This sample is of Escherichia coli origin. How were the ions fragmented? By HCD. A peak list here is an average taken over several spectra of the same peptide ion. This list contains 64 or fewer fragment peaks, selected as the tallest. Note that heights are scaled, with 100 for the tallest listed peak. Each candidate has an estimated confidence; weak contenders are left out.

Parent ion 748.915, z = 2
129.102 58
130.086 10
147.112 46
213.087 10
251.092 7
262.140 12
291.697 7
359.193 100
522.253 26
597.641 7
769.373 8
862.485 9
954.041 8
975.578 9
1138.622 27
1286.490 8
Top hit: KLQHQNLLYPDK
Confidence in the match: 90%
Other candidates: none close
Modified residues: none
Chemical formula: C68H109N19O19
Theoretical neutral mass: 1495.8147 Da
Intensity explained: 87%
Protein match: Type I restriction enzyme EcoKI specificity subunit (hsdS, P05719)
Position in protein: 308-319
Taxon: Escherichia coli
Matched peaks: 147.112 y1, 262.140 y2, 359.193 y3, 522.253 y4, 862.485 b7, 975.578 b8, 1138.622 b9, 129.102 y1-H2O, 130.086 y1-NH3, 213.087 internal PD